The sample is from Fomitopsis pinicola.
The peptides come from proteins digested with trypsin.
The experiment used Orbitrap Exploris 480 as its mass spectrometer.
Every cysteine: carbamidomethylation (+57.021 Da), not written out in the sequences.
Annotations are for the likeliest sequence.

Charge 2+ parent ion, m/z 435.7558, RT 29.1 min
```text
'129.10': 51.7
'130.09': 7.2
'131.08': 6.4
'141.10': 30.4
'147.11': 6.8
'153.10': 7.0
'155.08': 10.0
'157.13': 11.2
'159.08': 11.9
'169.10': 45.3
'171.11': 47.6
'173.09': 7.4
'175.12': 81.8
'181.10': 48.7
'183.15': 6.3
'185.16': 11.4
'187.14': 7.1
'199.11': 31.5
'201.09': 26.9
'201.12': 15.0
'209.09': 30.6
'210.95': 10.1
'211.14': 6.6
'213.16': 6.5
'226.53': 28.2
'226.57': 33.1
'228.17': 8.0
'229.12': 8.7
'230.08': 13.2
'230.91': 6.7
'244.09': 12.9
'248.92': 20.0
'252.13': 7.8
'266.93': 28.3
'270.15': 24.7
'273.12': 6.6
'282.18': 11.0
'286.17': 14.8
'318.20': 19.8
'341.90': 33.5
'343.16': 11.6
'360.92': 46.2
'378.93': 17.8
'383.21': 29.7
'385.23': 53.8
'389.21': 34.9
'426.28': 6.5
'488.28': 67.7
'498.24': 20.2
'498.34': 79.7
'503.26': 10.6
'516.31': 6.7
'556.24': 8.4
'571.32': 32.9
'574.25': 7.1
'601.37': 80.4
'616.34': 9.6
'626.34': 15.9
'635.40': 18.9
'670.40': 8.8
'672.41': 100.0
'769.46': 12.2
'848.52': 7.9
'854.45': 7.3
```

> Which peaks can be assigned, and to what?
175.12 (y(1)), 389.21 (y(3)), 488.28 (y(4)), 601.37 (y(5)), 672.41 (y(6)), 769.46 (y(7)), 385.23 (y(7)²⁺), 199.11 (b(2)), 270.15 (b(3)), 273.12 (y(2)-NH3), 181.10 (b(2)-H2O), 252.13 (b(3)-H2O), 171.11 (a(2)), 282.18 (internal PAL)

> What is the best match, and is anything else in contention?
TPALVVDR
Probability correct: 99%
Lower-ranked matches: none